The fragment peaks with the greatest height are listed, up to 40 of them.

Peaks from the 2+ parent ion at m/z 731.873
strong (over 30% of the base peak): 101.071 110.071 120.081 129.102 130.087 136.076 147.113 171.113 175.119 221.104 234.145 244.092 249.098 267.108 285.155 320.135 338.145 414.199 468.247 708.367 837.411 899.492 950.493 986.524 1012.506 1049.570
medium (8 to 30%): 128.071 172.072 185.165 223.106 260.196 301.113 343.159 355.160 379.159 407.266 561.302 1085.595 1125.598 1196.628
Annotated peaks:
y1 147.113
y2 260.196
y3 407.266
y9 1012.506
y10 1125.598
y11 1196.628
b2 267.108
b3 338.145
y1-H2O 129.102
y1-NH3 130.087
b2-H2O 249.098
b3-H2O 320.135
int. IG 171.113
int. NE 244.092
H immonium 110.071
F immonium 120.081
Suggested sequence: EHAIGSNEAFFLK
Posterior probability: 0.99
Modifications: none; Formula: C67H99N17O20; Theoretical neutral mass: 1461.7252 Da; Intensity explained: 51%; Neutral mass: 1461.731 Da

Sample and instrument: The protease here was trypsin. MS/MS acquired on Q Exactive.